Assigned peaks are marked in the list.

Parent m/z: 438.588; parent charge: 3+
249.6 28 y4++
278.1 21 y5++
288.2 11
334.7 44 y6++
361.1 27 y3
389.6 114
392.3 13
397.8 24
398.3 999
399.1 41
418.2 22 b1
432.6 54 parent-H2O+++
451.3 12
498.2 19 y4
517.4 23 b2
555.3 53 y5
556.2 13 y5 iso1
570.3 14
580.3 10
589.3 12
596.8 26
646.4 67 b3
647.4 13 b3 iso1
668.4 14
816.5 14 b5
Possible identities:
* [TMTpro]-LVELGHGER (prob. 0.99)
Mods: a TMTpro tag on the N-terminus; Calculated monoisotopic mass: 1312.7424 Da; Protein's organism: Streptomyces formicae; Precursor neutral mass: 1312.742 Da; Order not shown by the fragments: G7-R9

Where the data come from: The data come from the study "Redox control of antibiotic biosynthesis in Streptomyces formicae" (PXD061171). The sample is from Streptomyces formicae. The sample: material: whole-cell biomass; medium: SFM agar; time: 5 days growth. Proteolysis: trypsin. The mass spectrometer used was Orbitrap Eclipse, with CID as the fragmentation method. Expect fragment mass errors of up to 0.5 m/z.